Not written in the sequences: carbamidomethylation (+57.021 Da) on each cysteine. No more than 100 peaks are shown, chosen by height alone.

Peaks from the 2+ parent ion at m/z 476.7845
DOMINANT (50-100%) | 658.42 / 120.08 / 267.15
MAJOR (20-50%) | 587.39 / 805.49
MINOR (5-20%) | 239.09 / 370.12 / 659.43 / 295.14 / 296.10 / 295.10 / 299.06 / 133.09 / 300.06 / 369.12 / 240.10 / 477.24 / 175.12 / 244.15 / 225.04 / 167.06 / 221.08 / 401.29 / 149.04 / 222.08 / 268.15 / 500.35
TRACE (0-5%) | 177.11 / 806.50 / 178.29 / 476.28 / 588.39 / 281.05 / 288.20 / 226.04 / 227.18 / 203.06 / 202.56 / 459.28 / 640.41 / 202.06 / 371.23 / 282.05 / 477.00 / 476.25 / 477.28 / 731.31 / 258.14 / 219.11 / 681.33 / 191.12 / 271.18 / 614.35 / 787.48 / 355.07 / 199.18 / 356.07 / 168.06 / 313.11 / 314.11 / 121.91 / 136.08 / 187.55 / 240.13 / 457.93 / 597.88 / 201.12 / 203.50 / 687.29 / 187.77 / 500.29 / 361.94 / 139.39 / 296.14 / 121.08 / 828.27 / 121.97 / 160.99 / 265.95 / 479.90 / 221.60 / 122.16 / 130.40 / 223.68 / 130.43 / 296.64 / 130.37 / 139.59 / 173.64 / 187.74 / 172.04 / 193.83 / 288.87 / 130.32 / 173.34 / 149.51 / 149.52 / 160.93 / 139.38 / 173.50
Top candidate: FFASVLIR, 99%
PTMs: none | Elemental formula: C47H73N11O10 | Mass error: +0.3 ppm | Matched intensity: 58% | Protein: Sorting nexin-14 (SNX14, Q9Y5W7) | Residues: 172-179 | Protein's organism: Homo sapiens
Annotated peaks: 175.12 is y1 | 288.20 is y2 | 401.29 is y3 | 500.35 is y4 | 587.39 is y5 | 658.42 is y6 | 805.49 is y7 | 295.14 is b2 | 271.18 is y2-NH3 | 640.41 is y6-H2O | 787.48 is y7-H2O | 267.15 is a2 | 191.12 is internal FA-CO | 199.18 is internal LI-CO | 219.11 is internal FA | 227.18 is internal LI | 240.13 is internal ASV-H2O | 258.14 is internal ASV | 371.23 is internal ASVL | 120.08 is imm. F | 121.08 is imm. F isotope | 268.15 is a2 isotope | 296.14 is b2 isotope | 588.39 is y5 isotope | 659.43 is y6 isotope | 806.50 is y7 isotope

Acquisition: Biological source: Homo sapiens. Recorded for this sample: strain: U2OS; material: cells; genotype: overexpression of TMEM55B-GFP; extract: GFP immunoprecipitation, gel bands. The digestion used trypsin. MS instrument: Orbitrap Fusion Lumos | fragmentation: HCD.